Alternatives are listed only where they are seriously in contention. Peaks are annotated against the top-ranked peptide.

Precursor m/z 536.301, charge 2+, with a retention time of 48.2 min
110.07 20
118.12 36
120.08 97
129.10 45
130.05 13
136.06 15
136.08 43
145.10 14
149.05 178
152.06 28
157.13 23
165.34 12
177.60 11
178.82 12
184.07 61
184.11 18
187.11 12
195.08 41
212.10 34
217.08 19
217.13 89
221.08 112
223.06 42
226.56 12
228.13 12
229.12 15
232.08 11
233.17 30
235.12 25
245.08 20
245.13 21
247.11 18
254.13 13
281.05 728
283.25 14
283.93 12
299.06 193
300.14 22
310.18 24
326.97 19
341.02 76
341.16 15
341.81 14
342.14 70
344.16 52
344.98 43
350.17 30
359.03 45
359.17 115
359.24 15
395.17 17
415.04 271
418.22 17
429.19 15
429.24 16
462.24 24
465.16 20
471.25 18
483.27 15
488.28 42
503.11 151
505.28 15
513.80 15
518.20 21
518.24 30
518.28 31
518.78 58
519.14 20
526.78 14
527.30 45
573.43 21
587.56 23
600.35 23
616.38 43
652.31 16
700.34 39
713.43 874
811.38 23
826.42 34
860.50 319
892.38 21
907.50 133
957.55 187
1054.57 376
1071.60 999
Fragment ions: 359.24 -> y3, 488.28 -> y4, 616.38 -> y5, 713.43 -> y6, 860.50 -> y7, 957.55 -> y8, 212.10 -> b2, 359.17 -> b3, 195.08 -> b2-NH3, 341.16 -> b3-H2O, 342.14 -> b3-NH3, 462.24 -> b8-NH3^2, 184.11 -> a2, 527.30 -> p-H2O^2, 1071.60 -> p, 120.08 -> immonium F
Assignment: NPFPKERAL
ID confidence: 99%
PTMs: none | Molecular formula: C49H78N14O13 | Theoretical neutral mass: 1070.5873 Da | Explained intensity: 44% | Bonds covered: 6 of 8 | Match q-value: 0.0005 | Residues whose order the peaks leave open: R7-L9

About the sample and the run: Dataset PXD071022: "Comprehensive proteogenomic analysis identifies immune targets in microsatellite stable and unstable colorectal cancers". Origin (species): Homo sapiens. Conditions of this sample: material: primary tumor tissue (rectum); clinical group: rectum adenocarcinoma; extract: HLA class I peptides (W6/32 immunoprecipitation). A protease was not used on the sample before the peptides were measured. Instrument of acquisition: Orbitrap Ascend.